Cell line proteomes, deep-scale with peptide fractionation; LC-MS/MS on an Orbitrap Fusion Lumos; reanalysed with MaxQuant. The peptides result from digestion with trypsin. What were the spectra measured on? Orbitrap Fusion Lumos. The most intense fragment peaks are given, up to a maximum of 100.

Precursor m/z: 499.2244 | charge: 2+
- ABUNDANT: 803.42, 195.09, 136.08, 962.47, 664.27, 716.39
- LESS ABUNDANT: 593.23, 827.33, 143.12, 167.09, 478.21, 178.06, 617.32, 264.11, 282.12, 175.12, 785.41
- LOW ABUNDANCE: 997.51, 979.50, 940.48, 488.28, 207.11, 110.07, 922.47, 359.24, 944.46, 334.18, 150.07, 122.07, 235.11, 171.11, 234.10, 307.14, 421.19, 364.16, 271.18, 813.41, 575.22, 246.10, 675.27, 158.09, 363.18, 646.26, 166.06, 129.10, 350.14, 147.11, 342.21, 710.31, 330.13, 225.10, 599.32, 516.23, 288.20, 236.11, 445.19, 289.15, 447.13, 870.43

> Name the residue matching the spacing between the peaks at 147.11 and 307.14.
The distance between the peaks is 160.03, which fits the residue mass of cysteine (C) with carbamidomethylation, 160.03.

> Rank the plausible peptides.
GLYADGGGC(+57.02)K - 0.99

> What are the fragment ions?
y1-18 129.10, immonium Y 136.08, a2 143.12, y1 147.11, b2 171.11, y2 307.14, b3 334.18, int(YAD) 350.14, y3 364.16, y4 421.19, y5 478.21, y6-18 575.22, y6 593.23, y7-18 646.26, y7 664.27, y8 827.33

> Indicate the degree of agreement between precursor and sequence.
The error is +0.8 ppm, given a calculated m/z of 499.2240.

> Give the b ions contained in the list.
b2 and b3.

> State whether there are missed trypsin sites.
Zero.